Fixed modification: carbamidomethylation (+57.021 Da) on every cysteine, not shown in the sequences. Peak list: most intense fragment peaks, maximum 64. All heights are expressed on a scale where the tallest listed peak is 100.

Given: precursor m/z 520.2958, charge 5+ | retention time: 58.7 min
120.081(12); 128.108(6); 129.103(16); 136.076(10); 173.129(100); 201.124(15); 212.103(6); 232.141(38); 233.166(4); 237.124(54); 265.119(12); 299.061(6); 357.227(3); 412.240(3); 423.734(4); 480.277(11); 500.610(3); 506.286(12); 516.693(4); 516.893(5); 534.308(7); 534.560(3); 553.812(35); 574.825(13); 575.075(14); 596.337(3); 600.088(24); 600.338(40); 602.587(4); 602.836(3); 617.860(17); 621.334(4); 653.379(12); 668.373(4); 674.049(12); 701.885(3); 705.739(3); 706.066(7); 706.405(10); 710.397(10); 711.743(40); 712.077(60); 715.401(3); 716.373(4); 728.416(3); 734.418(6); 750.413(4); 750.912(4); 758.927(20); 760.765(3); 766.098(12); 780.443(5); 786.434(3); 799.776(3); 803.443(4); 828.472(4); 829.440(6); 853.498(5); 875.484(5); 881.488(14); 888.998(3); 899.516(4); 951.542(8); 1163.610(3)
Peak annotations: 173.13 (a2) | 712.08 (y18+++ M+1) | 237.12 (int(TY-CO)) | 711.74 (y18+++) | 232.14 (y2) | 553.81 (y9++) | 758.93 (y13++) | 617.86 (y10++) | 201.12 (b2) | 265.12 (int(TY)) | 766.10 (y19+++) | 674.05 (y17+++) | 653.38 (y11++) | 506.29 (y13+++) | 120.08 (immonium F) | 480.28 (y8++) | 710.40 (y12++) | 136.08 (immonium Y) | 829.44 (y7-NH3) | 212.10 (int(PN)) | 516.89 (precursor-NH3^5) | 423.73 (y7++) | 803.44 (b7-H2O) | 750.91 (y13-NH3++ M+1) | 750.41 (y13-NH3++) | 516.69 (precursor-H2O^5) | 701.89 (y12-NH3++) | 412.24 (y10+++) | 357.23 (int(LSR)) | 889.00 (y15++) | 799.78 (y20+++)
Best hit: SLTYLSRLFPNAKFLLMVRDGR (confident)
Error: +4.4 ppm; Intensity explained: 68%; Backbone bonds with an ion: 13 of 21; Species: Homo sapiens; Observed mass: 2596.443 Da; Order not shown by the fragments: S1-L2, S6-R7, L8-F9, L16-D20, G21-R22

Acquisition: The biological material was derived from Homo sapiens. Proteins were digested with trypsin. Fragmentation used: HCD.